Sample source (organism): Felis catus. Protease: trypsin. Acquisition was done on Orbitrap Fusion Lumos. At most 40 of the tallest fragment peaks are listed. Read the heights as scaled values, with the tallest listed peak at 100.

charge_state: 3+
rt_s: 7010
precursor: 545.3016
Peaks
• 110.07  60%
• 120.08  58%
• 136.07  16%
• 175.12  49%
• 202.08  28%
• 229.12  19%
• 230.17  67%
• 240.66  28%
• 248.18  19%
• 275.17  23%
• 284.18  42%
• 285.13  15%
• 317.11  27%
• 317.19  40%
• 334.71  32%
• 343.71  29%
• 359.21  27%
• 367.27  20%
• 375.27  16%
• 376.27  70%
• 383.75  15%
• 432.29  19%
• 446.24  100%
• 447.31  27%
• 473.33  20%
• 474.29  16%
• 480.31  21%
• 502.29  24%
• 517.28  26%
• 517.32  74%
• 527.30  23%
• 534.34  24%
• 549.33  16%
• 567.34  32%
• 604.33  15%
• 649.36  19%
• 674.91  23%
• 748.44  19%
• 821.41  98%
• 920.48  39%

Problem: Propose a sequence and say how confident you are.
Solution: [+229.1629]-LHSFVGDDVFLR [99%]

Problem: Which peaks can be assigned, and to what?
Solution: 110.07 Imm-H | 120.08 Imm-F | 175.12 y1 | 230.17 tag ion | 240.66 b2²⁺ | 275.17 b3-H2O²⁺ | 284.18 b3²⁺ | 480.31 b2 | 534.34 y4 | 549.33 b3-H2O | 567.34 b3 | 649.36 y5 | 821.41 y7 | 920.48 y8

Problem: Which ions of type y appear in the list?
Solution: y1, y4, y5, y7 and y8.

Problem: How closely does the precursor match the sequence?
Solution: Compared with the calculated m/z (545.3015), the error amounts to +0.2 ppm.

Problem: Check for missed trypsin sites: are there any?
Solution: No site was missed.